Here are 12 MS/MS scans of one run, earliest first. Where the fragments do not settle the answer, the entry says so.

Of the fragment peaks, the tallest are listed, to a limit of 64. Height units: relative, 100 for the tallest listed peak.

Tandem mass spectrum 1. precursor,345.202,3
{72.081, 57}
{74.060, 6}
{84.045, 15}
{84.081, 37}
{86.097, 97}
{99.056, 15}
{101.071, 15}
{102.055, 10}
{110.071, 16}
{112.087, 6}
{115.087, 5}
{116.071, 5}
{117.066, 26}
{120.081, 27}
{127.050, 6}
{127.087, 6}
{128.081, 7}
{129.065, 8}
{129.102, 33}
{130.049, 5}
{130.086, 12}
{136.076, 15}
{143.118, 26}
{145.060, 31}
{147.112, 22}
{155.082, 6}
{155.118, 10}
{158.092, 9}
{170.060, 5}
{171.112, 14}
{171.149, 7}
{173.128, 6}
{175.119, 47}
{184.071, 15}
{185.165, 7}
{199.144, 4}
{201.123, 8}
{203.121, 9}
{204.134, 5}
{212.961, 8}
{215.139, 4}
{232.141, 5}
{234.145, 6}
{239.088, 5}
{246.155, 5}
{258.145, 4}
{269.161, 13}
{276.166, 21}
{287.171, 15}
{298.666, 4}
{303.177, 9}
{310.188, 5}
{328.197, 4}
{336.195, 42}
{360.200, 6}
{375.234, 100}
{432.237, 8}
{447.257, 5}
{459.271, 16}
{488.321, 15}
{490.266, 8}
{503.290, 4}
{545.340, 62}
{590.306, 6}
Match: none found

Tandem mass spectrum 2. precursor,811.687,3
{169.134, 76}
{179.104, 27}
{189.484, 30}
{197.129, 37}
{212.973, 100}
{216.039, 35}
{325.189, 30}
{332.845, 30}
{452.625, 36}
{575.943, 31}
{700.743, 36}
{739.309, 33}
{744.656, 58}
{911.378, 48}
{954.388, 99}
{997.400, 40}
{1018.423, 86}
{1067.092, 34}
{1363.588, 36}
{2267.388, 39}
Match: no peptide assigned

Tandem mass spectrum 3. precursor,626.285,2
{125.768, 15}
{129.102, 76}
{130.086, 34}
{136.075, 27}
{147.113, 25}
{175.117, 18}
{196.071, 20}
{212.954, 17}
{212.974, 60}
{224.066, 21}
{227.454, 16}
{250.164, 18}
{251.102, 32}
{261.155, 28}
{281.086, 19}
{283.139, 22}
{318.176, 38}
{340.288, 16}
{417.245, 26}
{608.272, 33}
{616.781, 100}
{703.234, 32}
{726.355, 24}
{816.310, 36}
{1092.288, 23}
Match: no reliable match

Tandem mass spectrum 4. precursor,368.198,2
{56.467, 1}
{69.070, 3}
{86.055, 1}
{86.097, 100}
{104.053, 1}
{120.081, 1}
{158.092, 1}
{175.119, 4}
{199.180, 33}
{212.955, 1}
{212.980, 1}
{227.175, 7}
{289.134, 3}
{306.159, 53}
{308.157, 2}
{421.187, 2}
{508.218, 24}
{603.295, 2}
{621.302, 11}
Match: unassigned

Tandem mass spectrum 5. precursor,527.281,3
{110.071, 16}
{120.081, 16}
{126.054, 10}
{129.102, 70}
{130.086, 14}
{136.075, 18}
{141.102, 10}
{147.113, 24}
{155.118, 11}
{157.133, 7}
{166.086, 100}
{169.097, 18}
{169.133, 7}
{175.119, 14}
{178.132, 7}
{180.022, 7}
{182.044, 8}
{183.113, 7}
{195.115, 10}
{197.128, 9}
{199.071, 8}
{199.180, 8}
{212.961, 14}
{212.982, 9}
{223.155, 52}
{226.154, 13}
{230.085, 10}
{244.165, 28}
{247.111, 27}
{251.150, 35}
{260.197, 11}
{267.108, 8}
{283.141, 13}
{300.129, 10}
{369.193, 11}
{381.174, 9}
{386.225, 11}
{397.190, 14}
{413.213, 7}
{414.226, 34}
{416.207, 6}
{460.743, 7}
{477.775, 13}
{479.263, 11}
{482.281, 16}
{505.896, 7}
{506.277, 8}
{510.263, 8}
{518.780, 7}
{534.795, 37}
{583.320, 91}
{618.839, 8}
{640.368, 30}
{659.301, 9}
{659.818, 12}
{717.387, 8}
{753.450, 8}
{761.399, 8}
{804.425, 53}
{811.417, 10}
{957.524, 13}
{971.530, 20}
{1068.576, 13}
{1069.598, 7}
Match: VM[Oxidation]PAPPPKENAWVK
Assignment confidence: 0.90
Modified residues: oxidation on M2; Calculated monoisotopic mass: 1578.8228 Da; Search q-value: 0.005
Annotation: y1-H2O at 129.102, y1-NH3 at 130.086, y1 at 147.113, b2-CH4SO at 183.113, b2 at 247.111, b4-H2O at 397.190, y9++ at 534.795, y10++ at 583.320, y11++ at 618.839, y8 at 971.530, y9 at 1068.576

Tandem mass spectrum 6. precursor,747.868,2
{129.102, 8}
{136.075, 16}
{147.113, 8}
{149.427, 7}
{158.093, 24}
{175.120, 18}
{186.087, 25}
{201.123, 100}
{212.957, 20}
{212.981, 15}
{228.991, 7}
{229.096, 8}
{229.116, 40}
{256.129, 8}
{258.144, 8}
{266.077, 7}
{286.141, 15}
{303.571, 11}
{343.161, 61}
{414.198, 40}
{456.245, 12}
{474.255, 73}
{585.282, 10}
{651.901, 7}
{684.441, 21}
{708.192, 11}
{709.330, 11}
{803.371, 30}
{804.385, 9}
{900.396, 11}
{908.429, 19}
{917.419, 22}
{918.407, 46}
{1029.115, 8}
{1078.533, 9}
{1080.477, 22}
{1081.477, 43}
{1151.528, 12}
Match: unknown

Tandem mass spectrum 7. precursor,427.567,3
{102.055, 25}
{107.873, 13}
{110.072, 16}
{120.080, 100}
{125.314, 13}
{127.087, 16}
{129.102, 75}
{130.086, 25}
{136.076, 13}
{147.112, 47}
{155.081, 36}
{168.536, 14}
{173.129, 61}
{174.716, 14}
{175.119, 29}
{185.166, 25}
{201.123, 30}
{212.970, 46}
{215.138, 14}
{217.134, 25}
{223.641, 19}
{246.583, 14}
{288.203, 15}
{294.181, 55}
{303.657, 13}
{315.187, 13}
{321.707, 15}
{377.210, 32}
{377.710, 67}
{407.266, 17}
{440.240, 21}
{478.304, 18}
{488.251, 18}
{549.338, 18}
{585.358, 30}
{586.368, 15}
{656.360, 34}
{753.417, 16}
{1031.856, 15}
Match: unassigned

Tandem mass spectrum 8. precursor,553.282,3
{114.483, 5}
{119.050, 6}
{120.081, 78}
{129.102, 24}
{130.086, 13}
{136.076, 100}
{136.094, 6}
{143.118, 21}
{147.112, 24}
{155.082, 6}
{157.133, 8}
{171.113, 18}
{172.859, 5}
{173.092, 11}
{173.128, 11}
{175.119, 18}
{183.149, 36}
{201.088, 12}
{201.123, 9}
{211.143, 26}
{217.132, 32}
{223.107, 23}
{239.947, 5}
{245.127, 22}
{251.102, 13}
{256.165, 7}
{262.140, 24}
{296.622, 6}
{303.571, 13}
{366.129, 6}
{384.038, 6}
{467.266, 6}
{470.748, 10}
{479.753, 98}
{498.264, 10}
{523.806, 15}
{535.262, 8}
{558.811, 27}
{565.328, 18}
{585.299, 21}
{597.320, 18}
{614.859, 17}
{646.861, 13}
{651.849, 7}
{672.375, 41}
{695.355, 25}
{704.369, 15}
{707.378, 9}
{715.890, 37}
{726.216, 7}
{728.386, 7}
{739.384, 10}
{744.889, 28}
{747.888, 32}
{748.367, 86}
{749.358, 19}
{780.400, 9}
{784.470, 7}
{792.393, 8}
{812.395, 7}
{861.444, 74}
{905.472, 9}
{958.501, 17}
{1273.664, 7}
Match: YSDVM[Oxidation]LSLTRPGFR
Assignment confidence: 0.90
Modified residues: oxidation on M5; Calculated monoisotopic mass: 1656.8294 Da; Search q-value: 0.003
Annotation: immonium F at 120.081, immonium Y at 136.076, y1 at 175.119, a2 at 223.107, b2 at 251.102, b3 at 366.129, y8++ at 467.266, y9++ at 523.806, y10-CH4SO++ at 565.328, y10++ at 597.320, y11-CH4SO++ at 614.859, y11++ at 646.861, y12-CH4SO++ at 672.375, y12++ at 704.369, y13-CH4SO++ at 715.890, y13++ at 747.888

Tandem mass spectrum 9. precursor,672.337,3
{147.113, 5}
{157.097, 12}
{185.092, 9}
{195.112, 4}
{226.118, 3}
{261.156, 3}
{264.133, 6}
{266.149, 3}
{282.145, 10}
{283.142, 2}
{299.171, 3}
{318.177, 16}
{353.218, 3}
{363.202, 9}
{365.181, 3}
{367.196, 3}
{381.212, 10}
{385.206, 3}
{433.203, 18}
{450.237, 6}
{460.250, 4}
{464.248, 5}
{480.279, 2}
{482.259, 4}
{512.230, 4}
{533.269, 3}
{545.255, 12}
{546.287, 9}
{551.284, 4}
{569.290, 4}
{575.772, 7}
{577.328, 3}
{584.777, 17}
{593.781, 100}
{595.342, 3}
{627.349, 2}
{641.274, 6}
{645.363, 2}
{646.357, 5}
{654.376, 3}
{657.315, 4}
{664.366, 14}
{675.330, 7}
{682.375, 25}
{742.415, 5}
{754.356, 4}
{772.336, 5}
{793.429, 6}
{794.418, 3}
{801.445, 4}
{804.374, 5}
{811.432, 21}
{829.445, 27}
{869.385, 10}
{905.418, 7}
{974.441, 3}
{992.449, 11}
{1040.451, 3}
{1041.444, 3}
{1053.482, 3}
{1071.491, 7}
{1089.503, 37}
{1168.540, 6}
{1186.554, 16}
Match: unidentified

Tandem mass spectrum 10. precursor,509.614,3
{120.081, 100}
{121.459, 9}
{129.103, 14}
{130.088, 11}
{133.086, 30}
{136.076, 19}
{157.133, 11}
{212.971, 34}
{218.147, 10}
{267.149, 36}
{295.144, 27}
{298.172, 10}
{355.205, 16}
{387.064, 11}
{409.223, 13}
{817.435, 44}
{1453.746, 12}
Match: unidentified

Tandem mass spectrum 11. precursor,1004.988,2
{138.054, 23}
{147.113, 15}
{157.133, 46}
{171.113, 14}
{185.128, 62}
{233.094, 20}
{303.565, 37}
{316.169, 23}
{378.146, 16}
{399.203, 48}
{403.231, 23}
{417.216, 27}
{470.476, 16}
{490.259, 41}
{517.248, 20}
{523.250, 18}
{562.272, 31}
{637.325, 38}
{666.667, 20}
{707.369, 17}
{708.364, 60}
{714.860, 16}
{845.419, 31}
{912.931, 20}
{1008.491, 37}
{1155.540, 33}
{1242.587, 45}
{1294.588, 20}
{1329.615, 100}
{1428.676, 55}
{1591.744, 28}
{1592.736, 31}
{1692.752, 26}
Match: no peptide assigned

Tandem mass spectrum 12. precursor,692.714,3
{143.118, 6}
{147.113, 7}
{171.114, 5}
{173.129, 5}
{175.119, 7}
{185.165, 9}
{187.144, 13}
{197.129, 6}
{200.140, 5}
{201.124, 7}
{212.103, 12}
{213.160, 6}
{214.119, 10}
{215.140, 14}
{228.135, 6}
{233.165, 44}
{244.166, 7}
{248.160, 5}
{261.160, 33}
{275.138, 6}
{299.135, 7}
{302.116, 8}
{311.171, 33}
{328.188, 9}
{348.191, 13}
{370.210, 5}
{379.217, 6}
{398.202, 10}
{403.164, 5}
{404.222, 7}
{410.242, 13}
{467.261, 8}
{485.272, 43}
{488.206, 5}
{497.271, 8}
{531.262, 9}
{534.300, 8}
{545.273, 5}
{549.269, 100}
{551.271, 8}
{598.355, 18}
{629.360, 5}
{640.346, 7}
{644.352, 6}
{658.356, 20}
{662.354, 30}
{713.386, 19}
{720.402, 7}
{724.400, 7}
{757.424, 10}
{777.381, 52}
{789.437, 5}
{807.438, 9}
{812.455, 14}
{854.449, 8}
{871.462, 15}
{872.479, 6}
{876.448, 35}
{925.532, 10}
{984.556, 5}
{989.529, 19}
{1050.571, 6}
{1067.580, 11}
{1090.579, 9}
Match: no reliable match

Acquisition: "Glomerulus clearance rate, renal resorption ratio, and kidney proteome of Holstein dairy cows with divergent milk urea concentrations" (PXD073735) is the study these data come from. Material from Bos taurus was analysed. The sample: strain: German Holstein; material: kidney cortex and medulla; medium: total mixed ration, 15% crude protein. Protein cleavage by trypsin. Instrument of acquisition: Q Exactive HF.